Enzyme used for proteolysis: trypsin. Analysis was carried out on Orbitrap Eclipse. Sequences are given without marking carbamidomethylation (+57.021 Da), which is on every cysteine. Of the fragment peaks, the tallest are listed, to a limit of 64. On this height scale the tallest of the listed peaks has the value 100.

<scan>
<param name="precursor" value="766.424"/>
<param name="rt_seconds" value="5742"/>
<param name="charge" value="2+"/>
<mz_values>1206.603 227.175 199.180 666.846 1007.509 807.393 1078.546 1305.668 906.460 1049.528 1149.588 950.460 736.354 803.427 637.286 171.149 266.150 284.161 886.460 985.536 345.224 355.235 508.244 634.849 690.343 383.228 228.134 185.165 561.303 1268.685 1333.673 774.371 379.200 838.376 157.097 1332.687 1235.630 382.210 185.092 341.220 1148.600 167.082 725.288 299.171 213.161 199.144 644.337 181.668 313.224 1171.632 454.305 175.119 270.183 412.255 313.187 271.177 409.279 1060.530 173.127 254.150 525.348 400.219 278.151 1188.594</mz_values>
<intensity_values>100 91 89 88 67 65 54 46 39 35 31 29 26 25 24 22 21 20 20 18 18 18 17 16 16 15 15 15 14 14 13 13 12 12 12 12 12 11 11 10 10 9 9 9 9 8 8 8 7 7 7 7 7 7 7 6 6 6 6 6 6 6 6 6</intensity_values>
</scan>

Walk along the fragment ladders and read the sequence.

From precursor m/z 766.424 and charge 2+, the neutral mass comes to 1530.833 Da.

y series, C-terminal end first, starting from the mass of water plus a proton (19.018):
y2 278.151: +259.133 = a mass that would fit K + M
y3 379.200: +101.049 = T
y4 508.244: +129.044 = E
y5 637.286: +129.042 = E
y6 736.354: +99.068 = V
y7 807.393: +71.039 = A
y8 906.460: +99.067 = V
y9 1007.509: +101.049 = T
y10 1078.546: +71.037 = A
y11 1149.588: +71.042 = A
y12 1206.603: +57.015 = G
y13 1305.668: +99.065 = V
Subtracting the last y ion from MH+: 226.17 = maybe L/I + L/I

b series from the N-terminal end, starting value H+ (1.007):
b2 227.175: +226.168 = maybe L/I + L/I
b? 454.305: +227.130 = a mass that would fit A + R, or L/I + N, or Q + V

From these steps alone: [226.168]VGAATVAVEET[259.133].

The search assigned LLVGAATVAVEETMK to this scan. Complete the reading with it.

The gap of 226.168 is LL, calculated 226.168.
The gap of 259.133 is MK, calculated 259.135.
The whole peptide comes to 1530.833 Da, against 1530.833 measured.

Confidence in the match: 99%
Peak labels:
1206.603 → y12
227.175 → b2
199.180 → a2
1007.509 → y9
807.393 → y7
1078.546 → y10
1305.668 → y13
906.460 → y8
1149.588 → y11
736.354 → y6
637.286 → y5
508.244 → y4
228.134 → int. VGA
185.165 → int. LV-CO
379.200 → y3
157.097 → int. VG
341.220 → int. LVGA
299.171 → int. VGAA
213.161 → int. LV
644.337 → y13-H2O^2
454.305 → b5
270.183 → int. LVG
1060.530 → y10-H2O
278.151 → y2
1188.594 → y12-H2O
Likely also present: VVPSVVM[Oxidation]LETDLGR (2+, m/z 765.91): y1 175.119, b2 199.144, y3 345.224, b4 383.228, y5 561.303, y6 690.343, y7 803.427, y8 950.460, y9 1049.528, y10 1148.600, y11 1235.630, y12 1332.687